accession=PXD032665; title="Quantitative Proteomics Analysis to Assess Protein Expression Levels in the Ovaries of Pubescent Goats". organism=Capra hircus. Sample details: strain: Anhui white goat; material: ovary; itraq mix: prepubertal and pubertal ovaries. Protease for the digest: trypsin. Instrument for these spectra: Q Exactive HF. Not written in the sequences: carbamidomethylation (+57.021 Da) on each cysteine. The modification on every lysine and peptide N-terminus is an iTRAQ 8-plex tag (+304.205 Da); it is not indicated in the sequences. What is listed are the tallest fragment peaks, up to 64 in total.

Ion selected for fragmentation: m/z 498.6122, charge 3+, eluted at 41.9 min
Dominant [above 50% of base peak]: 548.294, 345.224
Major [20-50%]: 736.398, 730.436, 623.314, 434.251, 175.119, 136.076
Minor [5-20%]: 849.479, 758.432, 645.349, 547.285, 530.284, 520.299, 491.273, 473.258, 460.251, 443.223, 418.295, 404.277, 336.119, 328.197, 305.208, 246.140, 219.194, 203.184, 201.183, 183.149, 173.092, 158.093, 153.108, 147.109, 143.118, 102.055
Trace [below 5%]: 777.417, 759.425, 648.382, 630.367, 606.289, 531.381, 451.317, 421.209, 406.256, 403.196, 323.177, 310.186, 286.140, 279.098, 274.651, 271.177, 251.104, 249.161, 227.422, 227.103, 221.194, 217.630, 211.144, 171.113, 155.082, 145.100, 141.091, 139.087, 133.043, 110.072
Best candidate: EGGPLLYDGIR, almost certain
Calculated mass: 1492.8192 Da
Precursor error: -3.0 ppm
Matched intensity: 77%
Cleavages seen: 9 of 10
Order taken from the database: G9-I10
Ion assignments: imm. E = 102.06 | imm. Y = 136.08 | int(GI-CO) = 143.12 | int(GP) = 155.08 | y1-NH3 = 158.09 | int(GI) = 171.11 | y1 = 175.12 | int(PL-CO) = 183.15 | int(PL) = 211.14 | int(YD-CO) = 251.10 | y2-NH3 = 271.18 | int(YD) = 279.10 | int(DGI) = 286.14 | y3-NH3 = 328.20 | int(YDG) = 336.12 | y3 = 345.22 | a1 = 406.26 | b1 = 434.25 | y4-NH3 = 443.22 | y4 = 460.25 | b2-H2O = 473.26 | b2 = 491.27 | a3 = 520.30 | b3-H2O = 530.28 | b3 = 548.29 | y5-NH3 = 606.29 | y5 = 623.31 | b4 = 645.35 | a5 = 730.44 | y6 = 736.40 | b5 = 758.43 | y7 = 849.48